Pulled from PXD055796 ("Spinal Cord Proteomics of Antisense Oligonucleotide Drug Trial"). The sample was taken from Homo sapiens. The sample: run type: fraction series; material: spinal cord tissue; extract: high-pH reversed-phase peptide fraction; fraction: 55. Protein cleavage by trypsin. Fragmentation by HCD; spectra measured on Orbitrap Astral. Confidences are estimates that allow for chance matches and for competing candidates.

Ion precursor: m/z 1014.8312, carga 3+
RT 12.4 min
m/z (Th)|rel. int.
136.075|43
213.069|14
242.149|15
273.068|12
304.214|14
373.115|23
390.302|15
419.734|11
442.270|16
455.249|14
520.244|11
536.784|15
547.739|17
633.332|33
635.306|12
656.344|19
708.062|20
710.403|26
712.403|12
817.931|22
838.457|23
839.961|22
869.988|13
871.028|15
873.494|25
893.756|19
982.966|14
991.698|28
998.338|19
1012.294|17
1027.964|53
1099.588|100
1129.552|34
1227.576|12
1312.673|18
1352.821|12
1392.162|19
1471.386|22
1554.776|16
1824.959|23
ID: [+304.2071]-LEYQAYELQEC[+57.0215]PDPEPFANGIVR
How sure: low
Neutral mass: 3041.472 Da
Annotation: 136.075 = immonium Y, 373.115 = int C[+57.0215]PD, 390.302 = a1, 656.344 = y12++, 710.403 = b3, 838.457 = b4, 873.494 = y8, 1099.588 = y10, 1554.776 = b10-NH3